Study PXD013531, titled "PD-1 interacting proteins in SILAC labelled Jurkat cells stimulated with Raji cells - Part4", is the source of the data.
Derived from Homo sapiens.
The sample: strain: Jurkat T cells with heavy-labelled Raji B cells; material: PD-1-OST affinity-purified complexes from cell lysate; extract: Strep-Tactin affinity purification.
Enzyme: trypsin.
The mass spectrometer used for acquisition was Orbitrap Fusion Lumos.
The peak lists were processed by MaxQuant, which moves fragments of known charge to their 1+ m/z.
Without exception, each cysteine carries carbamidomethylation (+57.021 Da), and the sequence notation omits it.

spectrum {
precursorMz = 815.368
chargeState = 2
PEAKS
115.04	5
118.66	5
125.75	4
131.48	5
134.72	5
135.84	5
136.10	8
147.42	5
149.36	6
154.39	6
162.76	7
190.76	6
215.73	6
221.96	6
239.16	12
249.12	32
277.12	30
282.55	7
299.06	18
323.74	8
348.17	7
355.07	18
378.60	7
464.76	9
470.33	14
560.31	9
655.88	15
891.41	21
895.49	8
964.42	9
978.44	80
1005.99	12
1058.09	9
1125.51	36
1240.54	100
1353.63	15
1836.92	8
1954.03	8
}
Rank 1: EFIDFSDTDEVFR[Label:13C(6)15N(4)] (prob. 99%)
Modified residues: a heavy SILAC label on R13
Molecular formula: C67[13C]6H102N12[15N]4O26
Intensity explained: 56%
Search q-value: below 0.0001
Protein match: Exportin-4 (XPO4, Q9C0E2)
Protein positions: 925-937
Residues the ladder does not order: E1-F2, D7-D9, E10-R13
Fragment annotation:
- 249.12: a2
- 277.12: b2
- 560.31: y4
- 891.41: y7
- 978.44: y8
- 1125.51: y9
- 1240.54: y10
- 1353.63: y11